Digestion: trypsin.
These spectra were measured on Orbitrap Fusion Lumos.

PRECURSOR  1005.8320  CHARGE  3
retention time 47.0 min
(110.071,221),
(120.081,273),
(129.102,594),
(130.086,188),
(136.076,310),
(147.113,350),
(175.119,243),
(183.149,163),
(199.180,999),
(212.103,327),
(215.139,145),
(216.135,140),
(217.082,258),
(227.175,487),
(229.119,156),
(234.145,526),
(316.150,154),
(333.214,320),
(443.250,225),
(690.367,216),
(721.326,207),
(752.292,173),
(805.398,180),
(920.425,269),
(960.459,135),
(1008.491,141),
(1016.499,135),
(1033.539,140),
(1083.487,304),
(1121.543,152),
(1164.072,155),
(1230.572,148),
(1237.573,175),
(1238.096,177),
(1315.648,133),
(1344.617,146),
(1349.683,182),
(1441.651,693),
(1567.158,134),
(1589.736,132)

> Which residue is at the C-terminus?
Lysine, symbol K.

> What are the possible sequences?
1. LITDVTDKDGKIQFPNFYDDVEEVSK, firm, 99%

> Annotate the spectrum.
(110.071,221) unassigned,
(120.081,273) F immonium,
(129.102,594) y1-H2O+,
(130.086,188) y1-NH3+,
(136.076,310) Y immonium,
(147.113,350) y1+,
(175.119,243) unassigned,
(183.149,163) unassigned,
(199.180,999) a2+,
(212.103,327) int(PN),
(215.139,145) int(IT),
(216.135,140) y2-H2O+,
(217.082,258) int(TD),
(227.175,487) b2+,
(229.119,156) int(VE),
(234.145,526) y2+,
(316.150,154) int(TDV),
(333.214,320) y3+,
(443.250,225) b4+,
(690.367,216) y6+,
(721.326,207) y12++,
(752.292,173) int(PNFYDD),
(805.398,180) y7+,
(920.425,269) y8+,
(960.459,135) unassigned,
(1008.491,141) unassigned,
(1016.499,135) unassigned,
(1033.539,140) unassigned,
(1083.487,304) y9+,
(1121.543,152) unassigned,
(1164.072,155) unassigned,
(1230.572,148) y10+,
(1237.573,175) y21++,
(1238.096,177) unassigned,
(1315.648,133) unassigned,
(1344.617,146) unassigned,
(1349.683,182) unassigned,
(1441.651,693) y12+,
(1567.158,134) unassigned,
(1589.736,132) unassigned

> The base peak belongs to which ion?
The annotation at m/z 199.180 is a2+, which stands for the first 2 residues (LI), charge 1+, minus CO.

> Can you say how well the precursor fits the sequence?
Against the calculated m/z of 1005.8326, the error is -0.6 ppm.

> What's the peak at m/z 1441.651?
The ion at m/z 1441.651 is y12+, corresponding to the last 12 residues (PNFYDDVEEVSK), charge 1+.